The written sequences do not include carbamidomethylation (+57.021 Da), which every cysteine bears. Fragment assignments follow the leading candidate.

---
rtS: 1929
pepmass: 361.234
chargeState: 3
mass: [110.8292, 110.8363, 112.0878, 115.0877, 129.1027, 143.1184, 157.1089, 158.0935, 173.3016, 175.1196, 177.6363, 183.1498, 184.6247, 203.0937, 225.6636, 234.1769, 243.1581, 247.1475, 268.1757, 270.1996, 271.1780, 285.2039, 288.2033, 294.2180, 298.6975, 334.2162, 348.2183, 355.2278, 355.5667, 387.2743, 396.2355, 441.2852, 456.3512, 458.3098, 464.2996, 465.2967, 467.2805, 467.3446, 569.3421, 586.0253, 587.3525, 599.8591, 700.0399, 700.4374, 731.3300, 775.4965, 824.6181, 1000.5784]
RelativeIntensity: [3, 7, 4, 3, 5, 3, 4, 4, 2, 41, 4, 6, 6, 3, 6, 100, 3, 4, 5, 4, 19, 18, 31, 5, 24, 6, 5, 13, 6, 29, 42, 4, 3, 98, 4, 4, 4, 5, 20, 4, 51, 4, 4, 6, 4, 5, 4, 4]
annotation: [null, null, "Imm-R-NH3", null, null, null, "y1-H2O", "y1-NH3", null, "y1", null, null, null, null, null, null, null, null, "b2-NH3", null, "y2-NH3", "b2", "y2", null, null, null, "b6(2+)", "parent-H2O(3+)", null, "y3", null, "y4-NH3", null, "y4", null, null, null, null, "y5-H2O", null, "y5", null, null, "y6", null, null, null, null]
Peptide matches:
1. RKPLEAVLR: 99%
Bond coverage: 7 of 8 | Species: Homo sapiens | Order taken from the database: R1-K2

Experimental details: The origin of the sample is Homo sapiens. The fragments were produced by HCD.